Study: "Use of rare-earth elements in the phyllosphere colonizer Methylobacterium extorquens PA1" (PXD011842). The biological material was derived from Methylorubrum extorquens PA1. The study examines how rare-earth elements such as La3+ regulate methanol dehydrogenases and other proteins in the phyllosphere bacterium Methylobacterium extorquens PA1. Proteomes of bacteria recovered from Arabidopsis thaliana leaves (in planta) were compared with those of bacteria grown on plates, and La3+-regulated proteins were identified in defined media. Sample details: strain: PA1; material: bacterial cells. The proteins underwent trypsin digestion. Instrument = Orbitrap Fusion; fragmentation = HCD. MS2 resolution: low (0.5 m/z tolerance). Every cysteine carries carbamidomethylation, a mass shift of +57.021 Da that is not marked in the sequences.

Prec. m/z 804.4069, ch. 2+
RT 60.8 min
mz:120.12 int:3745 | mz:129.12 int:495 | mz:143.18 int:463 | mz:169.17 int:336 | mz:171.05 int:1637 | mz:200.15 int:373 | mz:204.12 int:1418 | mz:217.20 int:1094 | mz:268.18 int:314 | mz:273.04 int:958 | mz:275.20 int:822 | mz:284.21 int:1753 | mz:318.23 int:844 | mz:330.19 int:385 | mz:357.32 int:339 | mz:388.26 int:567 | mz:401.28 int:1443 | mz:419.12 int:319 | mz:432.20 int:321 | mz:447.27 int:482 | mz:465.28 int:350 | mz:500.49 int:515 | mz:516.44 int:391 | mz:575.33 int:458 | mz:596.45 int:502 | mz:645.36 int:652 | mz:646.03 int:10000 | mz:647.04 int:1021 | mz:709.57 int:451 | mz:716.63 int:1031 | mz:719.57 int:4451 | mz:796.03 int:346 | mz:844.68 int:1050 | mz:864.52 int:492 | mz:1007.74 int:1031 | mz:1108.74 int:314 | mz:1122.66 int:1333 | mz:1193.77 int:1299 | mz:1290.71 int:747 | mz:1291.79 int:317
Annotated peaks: 646.03 [y(12)++], 719.57 [y(13)++], 120.12 [imm(F)], 171.05 [b(2)], 204.12 [y(2)], 1122.66 [y(10)], 1193.77 [y(11)], 844.68 [y(8)], 716.63 [y(7)], 1007.74 [y(9)], 318.23 [b(3)], 275.20 [y(3)], 1290.71 [y(12)], 645.36 [y(6)], 388.26 [y(4)], 129.12 [y(1)-H2O], 864.52 [a(8)], 143.18 [a(2)], 516.44 [y(5)], 1291.79 [y(12) 13C]
Best hit: VAFPADYQAEQLAGK 0.99
Calculated monoisotopic mass: 1606.7991 Da
Bond coverage: 12 of 14
Protein match: Trigger factor (tig, A9W5F4)
Species: Methylorubrum extorquens
Order taken from the database: V1-A2, G14-K15